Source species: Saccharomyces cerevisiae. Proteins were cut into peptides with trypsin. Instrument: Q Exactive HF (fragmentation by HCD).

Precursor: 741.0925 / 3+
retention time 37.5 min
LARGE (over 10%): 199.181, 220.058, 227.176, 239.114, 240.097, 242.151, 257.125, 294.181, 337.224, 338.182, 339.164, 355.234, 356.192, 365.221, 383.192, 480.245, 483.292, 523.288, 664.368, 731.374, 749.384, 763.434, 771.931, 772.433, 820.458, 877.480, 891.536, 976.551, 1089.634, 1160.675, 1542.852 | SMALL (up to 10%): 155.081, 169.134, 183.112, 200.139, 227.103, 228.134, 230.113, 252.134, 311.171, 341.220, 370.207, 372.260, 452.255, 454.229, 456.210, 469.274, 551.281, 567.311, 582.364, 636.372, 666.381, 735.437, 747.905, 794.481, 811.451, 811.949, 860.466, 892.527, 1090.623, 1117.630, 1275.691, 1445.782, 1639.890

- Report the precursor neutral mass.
  Evaluating 3 × (m/z − 1.00728) gives 2220.256 Da.

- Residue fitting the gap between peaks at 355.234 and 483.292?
  The distance between the peaks is 128.058, which fits the residue mass of glutamine (Q), 128.059.

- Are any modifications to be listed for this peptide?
  Negative.

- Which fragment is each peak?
  y2 +FK 294.181
y4 +TQ 523.288
y6 +PE 749.384
y7 +K 877.480
y8 +V 976.551
y9 +L 1089.634
y10 +A 1160.675
y11 +D 1275.691
y13 +GL 1445.782
y14 +P 1542.852
y14++ 771.931
y15 +P 1639.890
y15++ 820.458
b2 +LI 227.176
b3 +Q 355.234
b4 +Q 483.292
b5 +V 582.364
y6-H2O 731.374
y7-NH3 860.466
y15-H2O++ 811.451
y15-NH3++ 811.949
b3-H2O 337.224
a2 199.181
int(PG) 155.081
int(QV-CO) 200.139
int(PE) 227.103
int(QV) 228.134
int(TQ) 230.113
int(IQ) 242.151
int(PPG) 252.134
int(QQ) 257.125
int(QQV) 356.192
int(PPGL) 365.221
int(IQQ) 370.207
int(PGLD) 383.192
int(PGLDA) 454.229
int(PETQ) 456.210
int(IQQV) 469.274
int(PPGLD) 480.245
int(PPGLDA) 551.281
int(PGLDAL) 567.311
y14++ M+1 772.433

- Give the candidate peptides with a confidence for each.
  LIQQVPPGLDALVKPETQFK (99%)

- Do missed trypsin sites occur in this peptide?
  The peptide contains none.

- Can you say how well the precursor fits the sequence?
  From the calculated m/z, 741.0912, an error of +1.7 ppm follows.

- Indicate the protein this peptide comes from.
  Cell division control protein 53 (CDC53, Q12018), residues 671 to 690.

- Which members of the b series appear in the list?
  b2, b3, b4 and b5.